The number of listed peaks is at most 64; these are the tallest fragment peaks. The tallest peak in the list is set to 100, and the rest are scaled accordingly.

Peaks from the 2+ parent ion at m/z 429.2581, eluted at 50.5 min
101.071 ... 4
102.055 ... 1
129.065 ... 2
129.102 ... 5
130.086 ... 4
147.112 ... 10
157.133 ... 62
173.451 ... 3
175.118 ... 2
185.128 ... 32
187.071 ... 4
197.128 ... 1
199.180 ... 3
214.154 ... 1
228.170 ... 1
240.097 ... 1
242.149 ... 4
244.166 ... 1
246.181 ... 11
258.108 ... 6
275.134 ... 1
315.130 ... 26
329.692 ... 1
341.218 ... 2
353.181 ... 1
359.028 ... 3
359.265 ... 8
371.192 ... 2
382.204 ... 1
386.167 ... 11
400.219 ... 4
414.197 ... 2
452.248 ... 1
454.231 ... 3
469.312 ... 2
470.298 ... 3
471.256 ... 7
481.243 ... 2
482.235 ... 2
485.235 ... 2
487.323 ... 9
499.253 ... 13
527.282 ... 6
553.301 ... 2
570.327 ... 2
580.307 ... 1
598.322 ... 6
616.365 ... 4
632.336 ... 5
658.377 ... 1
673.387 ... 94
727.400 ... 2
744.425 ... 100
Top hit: IAGEQIVK (confidence 99%)
Modified residues: none | Bonds covered: 7 of 7 | Neutral mass: 856.502 Da
Marked peaks: y(7) = 744.425 | y(6) = 673.387 | a(2) = 157.133 | b(2) = 185.128 | internal-GEQ = 315.130 | b(5) = 499.253 | y(2) = 246.181 | internal-AGEQ = 386.167 | y(1) = 147.112 | y(4) = 487.323 | y(3) = 359.265 | a(5) = 471.256 | internal-EQ = 258.108 | y(1)-H2O = 129.102 | b(3) = 242.149 | y(1)-NH3 = 130.086 | internal-GE = 187.071 | imm(Q) = 101.071 | y(5) = 616.365 | y(4)-NH3 = 470.298 | y(4)-H2O = 469.312 | b(5)-H2O = 481.243 | internal-AG = 129.065 | b(4) = 371.192 | y(7)-NH3 = 727.400 | internal-QIV = 341.218 | b(4)-H2O = 353.181 | a(3) = 214.154 | y(2)-H2O = 228.170 | y(4)^2 = 244.166 | imm(E) = 102.055 | internal-EQ-H2O = 240.097

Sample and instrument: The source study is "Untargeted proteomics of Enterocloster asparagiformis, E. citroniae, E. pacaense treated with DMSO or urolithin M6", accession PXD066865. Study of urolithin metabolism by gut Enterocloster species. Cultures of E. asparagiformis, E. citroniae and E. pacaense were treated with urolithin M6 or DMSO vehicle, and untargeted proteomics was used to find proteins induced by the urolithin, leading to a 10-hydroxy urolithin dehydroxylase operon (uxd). Sample details: material: cell lysate; treatment: vehicle (DMSO); time: 4 h. Digestion protease: trypsin. The instrument used was Orbitrap Fusion.